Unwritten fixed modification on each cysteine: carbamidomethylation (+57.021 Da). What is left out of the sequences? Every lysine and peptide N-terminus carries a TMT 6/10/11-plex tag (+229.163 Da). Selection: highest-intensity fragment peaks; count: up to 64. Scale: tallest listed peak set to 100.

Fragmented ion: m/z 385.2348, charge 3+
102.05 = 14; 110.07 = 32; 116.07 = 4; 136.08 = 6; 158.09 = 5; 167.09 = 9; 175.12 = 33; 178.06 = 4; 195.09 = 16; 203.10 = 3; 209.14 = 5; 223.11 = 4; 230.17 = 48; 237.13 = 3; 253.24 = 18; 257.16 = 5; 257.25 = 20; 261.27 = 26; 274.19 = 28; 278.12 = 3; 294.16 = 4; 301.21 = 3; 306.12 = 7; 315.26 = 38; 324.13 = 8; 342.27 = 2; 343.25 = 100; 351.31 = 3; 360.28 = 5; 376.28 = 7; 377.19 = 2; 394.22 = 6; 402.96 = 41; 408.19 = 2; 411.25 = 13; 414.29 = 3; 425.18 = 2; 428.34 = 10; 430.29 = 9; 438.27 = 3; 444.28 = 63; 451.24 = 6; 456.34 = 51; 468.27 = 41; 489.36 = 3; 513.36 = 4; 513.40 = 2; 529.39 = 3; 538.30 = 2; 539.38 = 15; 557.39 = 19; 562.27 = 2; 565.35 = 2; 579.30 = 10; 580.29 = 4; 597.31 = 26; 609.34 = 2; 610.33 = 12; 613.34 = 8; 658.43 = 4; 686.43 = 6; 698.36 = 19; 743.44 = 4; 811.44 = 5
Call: LITEGHVR, probability 0.99
Formula: C48[13C]4H89N14[15N]O14
Theoretical neutral mass: 1152.6818 Da
Precursor mass error: +0.7 ppm
Explained intensity: 67%
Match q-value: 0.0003
Order not fixed by the main ion series: none
Peak assignments: 110.07 Imm-H, 158.09 y1-NH3, 167.09 internal GH-CO, 175.12 y1, 195.09 internal GH, 209.14 internal HV-CO, 230.17 tag ion, 237.13 internal HV, 257.16 y2-NH3, 274.19 y2, 294.16 internal GHV, 306.12 internal EGH-H2O, 315.26 a1, 324.13 internal EGH, 343.25 b1, 394.22 y3-NH3, 411.25 y3, 425.18 internal TEGH, 428.34 a2, 451.24 y4-NH3, 456.34 b2, 468.27 y4, 529.39 a3, 539.38 b3-H2O, 557.39 b3, 579.30 y5-H2O, 580.29 y5-NH3, 597.31 y5, 658.43 a4, 686.43 b4, 698.36 y6, 743.44 b5, 811.44 y7

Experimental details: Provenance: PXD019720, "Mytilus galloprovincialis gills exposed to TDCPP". Organism(s): Mytilus galloprovincialis. Sample conditions: run type: fraction series; material: gills; mixed conditions: control, solvent control (acetone) and TDCPP 10 µg/L at 7 and 28 days; extract: high pH reversed-phase peptide fraction; fraction: fraction 4. Enzyme used for proteolysis: trypsin. Measured on LTQ Orbitrap Elite.